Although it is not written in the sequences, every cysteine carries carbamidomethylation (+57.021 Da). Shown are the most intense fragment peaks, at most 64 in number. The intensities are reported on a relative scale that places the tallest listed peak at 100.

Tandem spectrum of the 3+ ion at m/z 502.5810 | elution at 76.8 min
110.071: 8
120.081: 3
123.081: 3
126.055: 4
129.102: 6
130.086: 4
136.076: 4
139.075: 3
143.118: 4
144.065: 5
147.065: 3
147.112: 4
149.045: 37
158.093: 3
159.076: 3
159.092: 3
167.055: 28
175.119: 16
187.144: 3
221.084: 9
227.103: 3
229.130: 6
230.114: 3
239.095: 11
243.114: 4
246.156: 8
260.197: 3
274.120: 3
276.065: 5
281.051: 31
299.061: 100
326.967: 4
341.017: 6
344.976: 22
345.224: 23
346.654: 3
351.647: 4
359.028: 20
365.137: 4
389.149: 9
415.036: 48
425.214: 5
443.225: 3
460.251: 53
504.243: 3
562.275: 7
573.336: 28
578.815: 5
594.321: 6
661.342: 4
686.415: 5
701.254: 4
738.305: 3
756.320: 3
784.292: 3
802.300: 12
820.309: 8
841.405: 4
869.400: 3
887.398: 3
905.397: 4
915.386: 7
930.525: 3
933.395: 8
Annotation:
460.251  y4
573.336  y5
345.224  y3
175.119  y1
802.300  b6-H2O
820.309  b6
933.395  b7
246.156  y2
915.386  b7-H2O
229.130  y2-NH3
594.321  y10^2+
686.415  y6
144.065  a1
905.397  a7
701.254  b5-H2O
869.400  b7-CH4SO
443.225  y4-NH3
158.093  y1-NH3
756.320  b6-CH4SO
Possible sequences: {"[Acetyl]-EM[Oxidation]DRETLIDVAR": "85%", "none of these": "15%"}
PTMs: acetylation on the N-terminus and oxidation on M2; Elemental formula: C61H104N18O24S; Calculated monoisotopic mass: 1504.7192 Da; Matched intensity: 32%; Species: Mus musculus; Observed mass: 1504.721 Da; Order taken from the database: E1-M2, D3-T6

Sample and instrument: The specimen is from Mus musculus. Sample conditions: strain: Flp-In T-REx 293; material: cells; genotype: TBLR1 knockout; treatment: bait: wild-type TBLR1-mCherry. The peptides result from digestion with trypsin. The technique used to fragment the peptides was HCD.